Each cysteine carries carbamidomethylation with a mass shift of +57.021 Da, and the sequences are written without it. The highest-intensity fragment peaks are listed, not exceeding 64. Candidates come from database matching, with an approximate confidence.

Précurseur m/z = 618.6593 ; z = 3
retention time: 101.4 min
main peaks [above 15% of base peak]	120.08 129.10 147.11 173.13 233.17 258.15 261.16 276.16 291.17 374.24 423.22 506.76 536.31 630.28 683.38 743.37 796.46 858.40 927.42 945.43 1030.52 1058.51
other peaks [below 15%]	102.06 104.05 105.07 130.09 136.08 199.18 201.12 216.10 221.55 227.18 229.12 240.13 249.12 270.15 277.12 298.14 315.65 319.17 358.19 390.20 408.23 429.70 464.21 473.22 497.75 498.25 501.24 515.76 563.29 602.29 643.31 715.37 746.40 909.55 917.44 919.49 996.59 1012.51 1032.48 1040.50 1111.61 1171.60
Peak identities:
y1	147.11
y2	276.16
y3	423.22
y4	536.31
y5	683.38
y6	796.46
y7	909.55
y8	996.59
y9	1111.61
b2	216.10
b4	501.24
b5	630.28
b5²⁺	315.65
b6	743.37
b7	858.40
b7²⁺	429.70
b8	945.43
b8²⁺	473.22
b9	1058.51
b10	1171.60
y1-H2O	129.10
y1-NH3	130.09
y2-H2O	258.15
b8-H2O	927.42
b8-H2O²⁺	464.21
b9-H2O	1040.50
a5	602.29
a8	917.44
a9	1030.52
SI-CO internal	173.13
IL-CO internal	199.18
SI internal	201.12
IL internal	227.18
LD internal	229.12
LF-CO internal	233.17
FE-CO internal	249.12
LF internal	261.16
FE internal	277.12
ILF internal	374.24
LFE internal	390.20
FLF internal	408.23
immonium E	102.06
immonium F	120.08
Ranked matches:
1. SQREELDSILFLFEK	0.99
Molecular formula: C84H132N20O27 | Matched intensity: 86% | Backbone bonds with an ion: 12 of 14 | Protein: Ral GTPase-activating protein subunit alpha-2 (RALGAPA2, Q2PPJ7) | Location: 77-91 | Measured neutral mass: 1852.956 Da

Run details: Sample organism: Homo sapiens. Conditions of this sample: material: kidney tissue; method: LC-MS/MS, Q Exactive HF. Digest: trypsin. Peptides were fragmented with HCD.